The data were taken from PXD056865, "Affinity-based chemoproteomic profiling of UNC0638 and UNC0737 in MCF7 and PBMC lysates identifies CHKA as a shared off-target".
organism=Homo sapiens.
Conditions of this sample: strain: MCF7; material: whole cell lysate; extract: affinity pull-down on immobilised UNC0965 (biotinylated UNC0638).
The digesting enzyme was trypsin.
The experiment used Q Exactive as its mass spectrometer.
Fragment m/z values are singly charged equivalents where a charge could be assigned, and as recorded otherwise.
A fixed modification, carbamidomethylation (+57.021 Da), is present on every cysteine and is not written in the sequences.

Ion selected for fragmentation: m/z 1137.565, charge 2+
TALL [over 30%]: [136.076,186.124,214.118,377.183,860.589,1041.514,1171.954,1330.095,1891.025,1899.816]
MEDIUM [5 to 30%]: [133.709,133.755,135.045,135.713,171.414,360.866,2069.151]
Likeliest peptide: NVYVADLTEEVVYTSEMALK [uncertain, 60%]
Interpreted peaks: [(1041.514, "y9"), (214.118, "b2"), (377.183, "b3"), (186.124, "a2"), (136.076, "immonium Y")]